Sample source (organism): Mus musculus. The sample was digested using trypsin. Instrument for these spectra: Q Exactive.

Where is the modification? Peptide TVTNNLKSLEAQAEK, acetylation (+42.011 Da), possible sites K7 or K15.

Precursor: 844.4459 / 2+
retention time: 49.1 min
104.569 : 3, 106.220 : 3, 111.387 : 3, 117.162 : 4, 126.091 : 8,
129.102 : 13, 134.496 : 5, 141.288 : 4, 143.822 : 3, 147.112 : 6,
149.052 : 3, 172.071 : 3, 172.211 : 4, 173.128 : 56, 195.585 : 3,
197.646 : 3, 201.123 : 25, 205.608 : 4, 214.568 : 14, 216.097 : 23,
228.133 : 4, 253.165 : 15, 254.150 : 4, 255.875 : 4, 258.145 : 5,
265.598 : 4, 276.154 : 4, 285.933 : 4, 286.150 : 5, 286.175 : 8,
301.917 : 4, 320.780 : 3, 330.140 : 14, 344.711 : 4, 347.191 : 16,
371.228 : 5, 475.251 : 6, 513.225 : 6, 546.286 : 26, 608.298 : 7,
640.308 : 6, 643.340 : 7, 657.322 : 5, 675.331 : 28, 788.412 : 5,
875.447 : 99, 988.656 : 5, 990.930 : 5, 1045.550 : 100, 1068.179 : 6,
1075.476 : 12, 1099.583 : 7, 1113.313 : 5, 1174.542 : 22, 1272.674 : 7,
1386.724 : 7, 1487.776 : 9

It sits on K7: TVTNNLK(+42.01)SLEAQAEK. y5 at 546.286, y6 at 675.331 and y8 at 875.447 can be matched with the modification on K7, but not with it on K15.

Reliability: 99%
Ions assigned: y1 (147.112) | y2 (276.154) | y3 (347.191) | y4 (475.251) | y5 (546.286) | y6 (675.331) | y7 (788.412) | y8 (875.447) | y9 (1045.550) | y11 (1272.674) | y12 (1386.724) | y13 (1487.776) | b2 (201.123) | b6 (643.340) | y1-H2O (129.102) | y2-H2O (258.145) | y6-H2O (657.322) | b5-NH3 (513.225) | a2 (173.128) | int TN (216.097) | int NL (228.133) | int TNN (330.140) | int LK(+42.01)S (371.228) | imm K(ac)-NH3 (126.091)